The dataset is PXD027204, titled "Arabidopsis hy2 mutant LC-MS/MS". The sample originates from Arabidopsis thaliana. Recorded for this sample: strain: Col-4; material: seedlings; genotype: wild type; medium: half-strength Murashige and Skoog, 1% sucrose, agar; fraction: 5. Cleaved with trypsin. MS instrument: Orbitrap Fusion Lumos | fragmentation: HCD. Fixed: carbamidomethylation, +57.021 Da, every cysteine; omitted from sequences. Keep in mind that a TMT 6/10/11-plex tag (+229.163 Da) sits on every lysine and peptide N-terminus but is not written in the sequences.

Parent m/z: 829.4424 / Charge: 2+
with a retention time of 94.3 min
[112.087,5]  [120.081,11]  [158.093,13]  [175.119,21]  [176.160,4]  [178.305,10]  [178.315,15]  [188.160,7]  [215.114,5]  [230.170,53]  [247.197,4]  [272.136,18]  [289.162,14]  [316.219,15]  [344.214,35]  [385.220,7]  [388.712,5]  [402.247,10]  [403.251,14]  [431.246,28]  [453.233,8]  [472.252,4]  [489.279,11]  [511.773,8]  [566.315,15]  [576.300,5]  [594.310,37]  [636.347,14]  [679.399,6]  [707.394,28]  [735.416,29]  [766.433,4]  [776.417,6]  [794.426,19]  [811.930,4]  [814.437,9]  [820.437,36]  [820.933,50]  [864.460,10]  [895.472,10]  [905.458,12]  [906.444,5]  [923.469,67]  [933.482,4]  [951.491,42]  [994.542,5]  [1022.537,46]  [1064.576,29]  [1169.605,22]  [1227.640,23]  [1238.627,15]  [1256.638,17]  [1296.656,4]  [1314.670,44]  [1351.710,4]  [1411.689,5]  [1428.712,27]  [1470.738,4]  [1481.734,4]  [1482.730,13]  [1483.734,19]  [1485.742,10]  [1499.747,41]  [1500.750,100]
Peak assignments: 175.119 is y1, 289.162 is y3, 402.247 is y4, 489.279 is y5, 636.347 is y6, 735.416 is y7, 864.460 is y8, 951.491 is y9, 1064.576 is y10, 1227.640 is y11, 1314.670 is y12, 344.214 is b1, 431.246 is b2, 594.310 is b3, 707.394 is b4, 794.426 is b5, 923.469 is b6, 1022.537 is b7, 1169.605 is b8, 1256.638 is b9, 158.093 is y1-NH3, 215.114 is y2-NH3, 272.136 is y3-NH3, 385.220 is y4-NH3, 472.252 is y5-NH3, 933.482 is y9-H2O, 1296.656 is y12-H2O, 576.300 is b3-H2O, 776.417 is b5-H2O, 905.458 is b6-H2O, 906.444 is b6-NH3, 1238.627 is b9-H2O, 1351.710 is b10-H2O, 316.219 is a1, 403.251 is a2, 566.315 is a3, 679.399 is a4, 766.433 is a5, 895.472 is a6, 994.542 is a7, 820.437 is prec-H2O^2+, 820.933 is prec-NH3^2+, 112.087 is immonium R-NH3, 120.081 is immonium F, 230.170 is tag ion
Proposed peptide: NSYLSEVFSIGGR - 0.99
PTMs: only the fixed ones
Molecular formula: C71[13C]4H117N18[15N]O23
Error: +1.7 ppm
Explained intensity: 75%
Cleavages seen: 11 of 12
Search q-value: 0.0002
Protein: MATH domain-containing protein (At3g20370, A0A384KW99)
Neutral mass: 1656.870 Da